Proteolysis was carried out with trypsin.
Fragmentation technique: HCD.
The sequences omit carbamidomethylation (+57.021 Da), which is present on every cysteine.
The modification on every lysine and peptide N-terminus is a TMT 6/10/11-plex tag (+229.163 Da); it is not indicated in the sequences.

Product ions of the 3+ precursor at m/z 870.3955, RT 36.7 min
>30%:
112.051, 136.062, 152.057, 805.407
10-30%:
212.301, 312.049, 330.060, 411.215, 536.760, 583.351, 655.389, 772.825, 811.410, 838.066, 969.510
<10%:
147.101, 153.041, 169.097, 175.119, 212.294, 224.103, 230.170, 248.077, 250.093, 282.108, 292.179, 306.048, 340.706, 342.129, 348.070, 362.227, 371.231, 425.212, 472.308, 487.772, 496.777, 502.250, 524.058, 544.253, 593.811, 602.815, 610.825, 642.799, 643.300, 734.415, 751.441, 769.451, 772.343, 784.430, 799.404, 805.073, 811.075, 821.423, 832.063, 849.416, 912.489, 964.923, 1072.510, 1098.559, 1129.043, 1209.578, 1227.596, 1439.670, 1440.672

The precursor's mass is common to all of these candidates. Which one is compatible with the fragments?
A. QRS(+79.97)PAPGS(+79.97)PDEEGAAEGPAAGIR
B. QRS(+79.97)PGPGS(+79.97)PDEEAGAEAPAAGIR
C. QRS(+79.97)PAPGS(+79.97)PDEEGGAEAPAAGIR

Option C.

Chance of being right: 0.99
Peak annotations: b3-H3PO4 at 583.351; b8-H3PO4²⁺ at 536.760; y11 at 969.510; y7 at 655.389; b5²⁺ at 425.212; y13 at 1227.596; y12 at 1098.559; y10 at 912.489; y15 isotope at 1440.672; cleaved tag at 230.170; y8 at 784.430; y15 at 1439.670; b5 at 849.416; b10-H3PO4²⁺ isotope at 643.300; y1 at 175.119; b10-H3PO4²⁺ at 642.799; b3-H3PO4²⁺ at 292.179; y13-H2O at 1209.578; internal-PDE at 342.129; b8-H3PO4 at 1072.510; b5-H3PO4 at 751.441; a5 at 821.423; b4-H3PO4²⁺ at 340.706; y20²⁺ at 964.923; b7²⁺ at 502.250